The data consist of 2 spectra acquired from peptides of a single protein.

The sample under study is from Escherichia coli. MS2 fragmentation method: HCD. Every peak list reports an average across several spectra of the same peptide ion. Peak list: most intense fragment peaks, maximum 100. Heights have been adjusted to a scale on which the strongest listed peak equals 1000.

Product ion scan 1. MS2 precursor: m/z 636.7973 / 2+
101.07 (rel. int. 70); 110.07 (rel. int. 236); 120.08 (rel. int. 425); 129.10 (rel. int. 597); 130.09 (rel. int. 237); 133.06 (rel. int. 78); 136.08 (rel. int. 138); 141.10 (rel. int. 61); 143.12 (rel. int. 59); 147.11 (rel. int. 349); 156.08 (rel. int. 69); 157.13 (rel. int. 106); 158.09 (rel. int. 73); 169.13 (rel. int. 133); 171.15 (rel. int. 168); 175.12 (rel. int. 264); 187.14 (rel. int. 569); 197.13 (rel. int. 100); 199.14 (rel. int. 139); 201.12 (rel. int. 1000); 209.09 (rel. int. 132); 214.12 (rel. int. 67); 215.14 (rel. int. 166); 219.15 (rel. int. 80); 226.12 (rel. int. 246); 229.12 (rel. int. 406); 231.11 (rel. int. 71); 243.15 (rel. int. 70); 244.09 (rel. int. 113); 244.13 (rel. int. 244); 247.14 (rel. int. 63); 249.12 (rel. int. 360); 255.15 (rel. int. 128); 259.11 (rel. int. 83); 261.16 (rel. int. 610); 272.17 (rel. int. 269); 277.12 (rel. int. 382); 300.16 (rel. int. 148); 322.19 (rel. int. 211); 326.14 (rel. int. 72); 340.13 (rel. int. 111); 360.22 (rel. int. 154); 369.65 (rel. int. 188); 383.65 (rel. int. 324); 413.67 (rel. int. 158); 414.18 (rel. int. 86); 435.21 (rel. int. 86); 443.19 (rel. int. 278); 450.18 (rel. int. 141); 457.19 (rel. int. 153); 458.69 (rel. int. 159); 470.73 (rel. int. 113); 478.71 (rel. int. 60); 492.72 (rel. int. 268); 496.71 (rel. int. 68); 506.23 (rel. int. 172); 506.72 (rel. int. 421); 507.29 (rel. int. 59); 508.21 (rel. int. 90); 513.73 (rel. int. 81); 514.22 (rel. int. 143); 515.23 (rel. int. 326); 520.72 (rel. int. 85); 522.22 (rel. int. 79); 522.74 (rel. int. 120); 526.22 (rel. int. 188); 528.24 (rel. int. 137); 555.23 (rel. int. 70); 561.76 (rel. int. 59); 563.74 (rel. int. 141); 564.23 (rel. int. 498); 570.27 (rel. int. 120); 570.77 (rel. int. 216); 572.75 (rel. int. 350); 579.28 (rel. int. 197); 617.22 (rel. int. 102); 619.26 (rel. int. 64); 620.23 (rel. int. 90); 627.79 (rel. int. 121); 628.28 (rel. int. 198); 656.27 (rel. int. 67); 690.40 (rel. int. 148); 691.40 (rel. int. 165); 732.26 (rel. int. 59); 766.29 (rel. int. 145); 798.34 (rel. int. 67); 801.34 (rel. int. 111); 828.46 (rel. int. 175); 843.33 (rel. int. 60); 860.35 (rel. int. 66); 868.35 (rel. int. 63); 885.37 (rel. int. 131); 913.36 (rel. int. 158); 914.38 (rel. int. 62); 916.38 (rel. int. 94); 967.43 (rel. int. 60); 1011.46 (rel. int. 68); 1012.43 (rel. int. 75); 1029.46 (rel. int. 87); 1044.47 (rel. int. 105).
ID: DIALGEEFVNK with a potassium ion in place of a proton (+37.956 Da) (unlocalised)
Confidence: 99%
Interpreted peaks: 147.11 (y1), 261.16 (y2), 360.22 (y3), 507.29 (y4), 860.35 (y7), 1044.47 (y9), 522.74 (y9²⁺), 579.28 (y10²⁺), 229.12 (b2), 300.16 (b3), 766.29 (b7), 913.36 (b8), 1012.43 (b9), 129.10 (y1-H2O), 130.09 (y1-NH3), 243.15 (y2-H2O), 244.13 (y2-NH3), 843.33 (y7-NH3), 478.71 (y8-NH3²⁺), 513.73 (y9-H2O²⁺), 514.22 (y9-NH3²⁺), 570.27 (y10-H2O²⁺), 570.77 (y10-NH3²⁺), 619.26 (b6-H2O), 201.12 (a2), 885.37 (a8), 627.79 (prec-H2O²⁺), 628.28 (prec-NH3²⁺), 120.08 (immonium F)

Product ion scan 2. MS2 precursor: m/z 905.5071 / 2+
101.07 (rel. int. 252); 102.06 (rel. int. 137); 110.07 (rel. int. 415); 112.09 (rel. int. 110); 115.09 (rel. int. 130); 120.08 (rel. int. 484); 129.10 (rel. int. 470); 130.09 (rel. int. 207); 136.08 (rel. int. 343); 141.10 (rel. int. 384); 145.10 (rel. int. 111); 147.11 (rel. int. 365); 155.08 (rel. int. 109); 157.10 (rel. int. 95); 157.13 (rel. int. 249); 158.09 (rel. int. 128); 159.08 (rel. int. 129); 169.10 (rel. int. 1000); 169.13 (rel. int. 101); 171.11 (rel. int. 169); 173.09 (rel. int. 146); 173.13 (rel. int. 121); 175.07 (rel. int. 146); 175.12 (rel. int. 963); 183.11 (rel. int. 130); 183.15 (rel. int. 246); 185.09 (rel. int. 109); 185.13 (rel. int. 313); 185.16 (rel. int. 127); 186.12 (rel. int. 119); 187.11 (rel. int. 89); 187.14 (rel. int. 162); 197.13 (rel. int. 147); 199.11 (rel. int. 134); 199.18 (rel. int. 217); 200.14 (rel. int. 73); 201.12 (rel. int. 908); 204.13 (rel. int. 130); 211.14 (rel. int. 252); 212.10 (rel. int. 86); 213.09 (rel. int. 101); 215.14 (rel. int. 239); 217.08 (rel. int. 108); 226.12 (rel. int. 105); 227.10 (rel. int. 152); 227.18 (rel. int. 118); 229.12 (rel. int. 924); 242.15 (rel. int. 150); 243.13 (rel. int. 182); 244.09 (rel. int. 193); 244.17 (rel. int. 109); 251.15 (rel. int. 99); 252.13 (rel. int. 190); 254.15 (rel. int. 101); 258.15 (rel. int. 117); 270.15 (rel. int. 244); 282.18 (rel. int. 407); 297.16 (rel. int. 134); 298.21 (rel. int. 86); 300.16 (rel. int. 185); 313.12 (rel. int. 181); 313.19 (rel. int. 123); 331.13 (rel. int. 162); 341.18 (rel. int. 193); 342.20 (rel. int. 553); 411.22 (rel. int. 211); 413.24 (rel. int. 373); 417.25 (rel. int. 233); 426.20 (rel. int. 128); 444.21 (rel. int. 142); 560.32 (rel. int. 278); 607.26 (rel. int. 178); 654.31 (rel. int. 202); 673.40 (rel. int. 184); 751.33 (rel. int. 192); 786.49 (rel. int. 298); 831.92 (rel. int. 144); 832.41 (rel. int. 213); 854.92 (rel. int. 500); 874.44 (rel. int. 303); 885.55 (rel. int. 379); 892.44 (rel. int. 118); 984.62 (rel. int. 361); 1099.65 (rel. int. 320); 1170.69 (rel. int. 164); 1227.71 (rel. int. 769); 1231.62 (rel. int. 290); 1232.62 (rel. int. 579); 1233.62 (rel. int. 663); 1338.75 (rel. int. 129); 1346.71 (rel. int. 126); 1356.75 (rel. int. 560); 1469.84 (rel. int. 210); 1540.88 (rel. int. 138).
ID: ATPALEGADVVLISAGVAR
Confidence: 99%
Interpreted peaks: 175.12 (y1), 560.32 (y6), 673.40 (y7), 786.49 (y8), 885.55 (y9), 984.62 (y10), 1099.65 (y11), 1170.69 (y12), 1227.71 (y13), 1356.75 (y14), 1469.84 (y15), 1540.88 (y16), 173.09 (b2), 270.15 (b3), 341.18 (b4), 158.09 (y1-NH3), 155.08 (b2-H2O), 252.13 (b3-H2O), 145.10 (a2), 242.15 (a3), 313.19 (a4), 244.09 (GAD internal), 282.18 (PAL internal), 300.16 (LEG internal), 411.22 (PALE internal), 102.06 (immonium E), 112.09 (immonium R-NH3)

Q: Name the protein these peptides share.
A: Malate dehydrogenase (mdh, P61889).

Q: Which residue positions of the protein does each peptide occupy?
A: ATPALEGADVVLISAGVAR (63-81), DIALGEEFVNK (302-312).

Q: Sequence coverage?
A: Of 312 residues, they cover 30 (10%).